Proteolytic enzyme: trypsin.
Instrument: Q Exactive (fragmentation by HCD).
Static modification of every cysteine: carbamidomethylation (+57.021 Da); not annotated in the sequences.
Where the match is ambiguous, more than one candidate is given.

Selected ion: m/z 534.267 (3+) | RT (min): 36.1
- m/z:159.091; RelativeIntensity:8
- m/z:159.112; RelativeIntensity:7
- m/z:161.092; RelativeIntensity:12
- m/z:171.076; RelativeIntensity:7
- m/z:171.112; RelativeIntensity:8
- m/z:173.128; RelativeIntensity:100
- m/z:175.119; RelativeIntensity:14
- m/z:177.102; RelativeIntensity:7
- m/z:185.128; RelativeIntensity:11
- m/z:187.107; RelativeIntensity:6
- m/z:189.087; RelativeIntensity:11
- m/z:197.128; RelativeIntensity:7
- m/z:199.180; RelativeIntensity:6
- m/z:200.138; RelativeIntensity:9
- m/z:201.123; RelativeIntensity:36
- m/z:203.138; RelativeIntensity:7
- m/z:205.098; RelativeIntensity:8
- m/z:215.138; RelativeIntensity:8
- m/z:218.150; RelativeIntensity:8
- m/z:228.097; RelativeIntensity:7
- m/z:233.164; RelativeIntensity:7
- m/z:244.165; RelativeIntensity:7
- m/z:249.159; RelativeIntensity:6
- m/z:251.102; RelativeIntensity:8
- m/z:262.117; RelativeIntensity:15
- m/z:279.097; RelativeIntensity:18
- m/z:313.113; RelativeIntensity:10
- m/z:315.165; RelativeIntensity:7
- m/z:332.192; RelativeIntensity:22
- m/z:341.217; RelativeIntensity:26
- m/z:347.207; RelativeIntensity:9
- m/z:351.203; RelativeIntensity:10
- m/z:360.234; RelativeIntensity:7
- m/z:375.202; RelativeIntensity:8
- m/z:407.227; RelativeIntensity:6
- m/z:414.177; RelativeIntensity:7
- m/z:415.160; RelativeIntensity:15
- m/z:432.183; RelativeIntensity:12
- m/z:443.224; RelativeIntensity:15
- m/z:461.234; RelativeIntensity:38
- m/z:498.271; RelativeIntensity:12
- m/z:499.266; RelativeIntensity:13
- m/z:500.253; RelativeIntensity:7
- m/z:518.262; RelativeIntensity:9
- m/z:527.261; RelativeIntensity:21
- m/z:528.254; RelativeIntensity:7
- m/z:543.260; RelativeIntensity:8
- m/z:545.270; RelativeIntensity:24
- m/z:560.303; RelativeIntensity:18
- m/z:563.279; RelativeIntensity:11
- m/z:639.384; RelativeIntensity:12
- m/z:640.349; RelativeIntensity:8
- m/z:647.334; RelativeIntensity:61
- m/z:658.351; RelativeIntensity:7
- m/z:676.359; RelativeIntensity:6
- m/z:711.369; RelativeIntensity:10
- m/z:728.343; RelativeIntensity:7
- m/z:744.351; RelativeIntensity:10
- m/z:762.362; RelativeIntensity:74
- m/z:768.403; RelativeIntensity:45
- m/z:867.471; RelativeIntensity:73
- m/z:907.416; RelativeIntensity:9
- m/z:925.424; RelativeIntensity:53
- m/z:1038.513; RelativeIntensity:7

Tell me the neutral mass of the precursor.
Computed: 1599.779 Da. Method: (m/z − 1.00728) × 3.

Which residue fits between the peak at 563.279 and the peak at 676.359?
Gap: 113.080 | Match: leucine or isoleucine (L/I) | Residue mass: 113.084

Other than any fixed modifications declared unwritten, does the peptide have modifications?
Modifications to report: none.

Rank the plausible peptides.
STGFGLIYDSVENAK
Assignment confidence: 0.99
Other candidates: n/a

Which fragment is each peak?
y_2 = 218.15, y_3 = 332.19, y_4 = 461.23, y_5 = 560.30, y_6 = 647.33, y_7 = 762.36, y_8 = 925.42, y_9 = 1038.51, b_2 = 189.09, b_6 = 563.28, b_7 = 676.36, y_2-H2O = 200.14, y_2-NH3 = 201.12, y_3-NH3 = 315.17, y_4-H2O = 443.22, y_7-H2O = 744.35, y_8-H2O = 907.42, b_2-H2O = 171.08, b_3-H2O = 228.10, b_5-H2O = 432.18, b_6-H2O = 545.27, b_7-H2O = 658.35, a_2 = 161.09, int SV-CO = 159.11, int GL = 171.11, int GF-CO = 177.10, int SV = 187.11, int GF = 205.10, int YD-CO = 251.10, int GFG = 262.12, int YD = 279.10, int GFGL = 375.20

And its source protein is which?
40S ribosomal protein S24 (LOC104237075, A0A1U7XRC3, Nicotiana sylvestris), residues 71 to 85; the same sequence is also encoded elsewhere (other genes: 2).

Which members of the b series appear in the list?
b2, b6 and b7.